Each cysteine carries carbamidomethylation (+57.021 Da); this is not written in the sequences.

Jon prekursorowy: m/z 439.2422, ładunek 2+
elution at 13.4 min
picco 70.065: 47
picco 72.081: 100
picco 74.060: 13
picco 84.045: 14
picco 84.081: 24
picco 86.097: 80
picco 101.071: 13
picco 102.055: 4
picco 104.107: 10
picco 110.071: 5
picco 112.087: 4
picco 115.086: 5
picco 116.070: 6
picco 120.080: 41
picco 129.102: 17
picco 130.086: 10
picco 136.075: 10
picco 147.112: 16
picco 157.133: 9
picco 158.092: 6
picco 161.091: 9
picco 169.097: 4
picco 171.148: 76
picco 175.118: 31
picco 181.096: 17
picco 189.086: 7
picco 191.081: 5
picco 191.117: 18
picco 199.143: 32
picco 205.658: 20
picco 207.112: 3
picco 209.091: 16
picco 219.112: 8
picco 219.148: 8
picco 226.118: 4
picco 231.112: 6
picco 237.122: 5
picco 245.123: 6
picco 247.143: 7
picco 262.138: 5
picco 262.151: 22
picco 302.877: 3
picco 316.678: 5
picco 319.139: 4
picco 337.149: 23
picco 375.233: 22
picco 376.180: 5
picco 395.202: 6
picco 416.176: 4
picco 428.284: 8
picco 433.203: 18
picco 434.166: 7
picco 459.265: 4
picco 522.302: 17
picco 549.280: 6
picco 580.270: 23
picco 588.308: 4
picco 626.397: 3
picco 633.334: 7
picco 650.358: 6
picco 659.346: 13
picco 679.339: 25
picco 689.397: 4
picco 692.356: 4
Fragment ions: 147.11 (y1 +K), 262.14 (y2 +D), 376.18 (y3 +N), 433.20 (y4 +G), 580.27 (y5 +F), 679.34 (y6 +V), 199.14 (b2 +VV), 129.10 (y1-H2O), 130.09 (y1-NH3), 416.18 (y4-NH3), 171.15 (a2), 319.14 (internal-FGN), 434.17 (internal-FGND), 72.08 (immonium V), 84.08 (immonium K-NH3), 120.08 (immonium F)
Leading candidate: VVVFGNDK
Estimated confidence: 99%
Mods: none
Calculated monoisotopic mass: 876.4705 Da
Mass error: -0.8 ppm
Explained intensity: 42%
Cleavages seen: 6 of 7
Taxon: Mus musculus
Stretches of unproven order: none

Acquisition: This sample is of Mus musculus origin. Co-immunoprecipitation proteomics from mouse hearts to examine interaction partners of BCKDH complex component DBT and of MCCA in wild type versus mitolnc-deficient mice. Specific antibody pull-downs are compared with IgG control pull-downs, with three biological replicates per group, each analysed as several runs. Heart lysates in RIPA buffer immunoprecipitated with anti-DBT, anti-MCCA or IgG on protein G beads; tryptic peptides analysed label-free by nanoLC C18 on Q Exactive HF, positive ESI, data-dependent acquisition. Experimental condition: treatment: anti-DBT antibody pull-down. Proteolysis was carried out with trypsin. Fragmentation = HCD.